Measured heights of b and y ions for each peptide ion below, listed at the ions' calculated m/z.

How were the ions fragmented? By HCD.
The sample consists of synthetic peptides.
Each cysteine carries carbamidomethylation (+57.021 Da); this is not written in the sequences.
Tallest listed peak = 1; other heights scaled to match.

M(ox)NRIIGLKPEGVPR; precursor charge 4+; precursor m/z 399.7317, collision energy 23
136.589,"0.01" <y2++>
175.119,"0.01" <y1>
186.124,"0.01" <y3++>
209.597,"0.04" <b3++>
262.086,"0.01" <b2>
266.139,"0.06" <b4++>
272.172,"0.13" <y2>
318.191,"0.01" <y9+++>
322.681,"0.03" <b5++>
327.682,"0.08" <y6++>
351.192,"0.01" <b6++>
355.885,"0.02" <y10+++>
371.240,"0.01" <y3>
391.730,"0.11" <y7++>
418.187,"0.10" <b3>
428.262,"0.05" <y4>
445.614,"0.06" <y12+++>
476.782,"1.00" <y9++>
483.628,"0.16" <y13+++>
531.271,"0.24" <b4>
533.324,"0.34" <y10++>
557.304,"0.02" <y5>
589.866,"0.01" <y11++>
613.340,"0.02" <b11++>
644.355,"0.01" <b5>
654.357,"0.34" <y6>
782.452,"0.01" <y7>
814.460,"0.01" <b7>

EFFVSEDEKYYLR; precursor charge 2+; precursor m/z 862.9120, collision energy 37
175.119,"0.23" <y1>
277.118,"0.79" <b2>
288.203,"0.07" <y2>
424.187,"0.20" <b3>
451.266,"0.15" <y3>
493.751,"0.03" <y7++>
601.788,"0.14" <y9++>
614.330,"0.19" <y4>
651.322,"0.05" <y10++>
724.856,"0.05" <y11++>
742.425,"0.26" <y5>
871.467,"0.40" <y6>
986.494,"0.31" <y7>
1115.537,"0.25" <y8>
1202.569,"1.00" <y9>
1301.637,"0.36" <y10>
1448.706,"0.12" <y11>

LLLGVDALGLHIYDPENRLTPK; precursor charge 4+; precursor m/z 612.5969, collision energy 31
147.113,"0.06" <y1>
227.175,"0.80" <b2>
244.166,"0.36" <y2>
340.259,"0.05" <b3>
345.213,"0.04" <y3>
364.724,"0.07" <y6++>
477.772,"1.00" <y8++>
494.928,"0.04" <y12+++>
551.630,"0.03" <y14+++>
589.325,"0.06" <y15+++>
613.004,"0.05" <y16+++>
616.817,"0.04" <y10++>
651.346,"0.13" <y17+++>
673.359,"0.07" <y11++>
684.369,"0.09" <y18+++>
703.376,"0.18" <y19+++>
728.441,"0.07" <y6>
735.407,"0.05" <b20+++>
741.071,"0.08" <y20+++>
741.889,"0.23" <y12++>
798.431,"0.07" <y13++>
826.941,"0.34" <y14++>
857.484,"0.02" <y7>
883.483,"0.28" <y15++>
919.002,"0.18" <y16++>
954.537,"0.42" <y8>
976.515,"0.43" <y17++>
1026.050,"0.05" <y18++>
1054.560,"0.22" <y19++>
1069.564,"0.08" <y9>
1232.627,"0.15" <y10>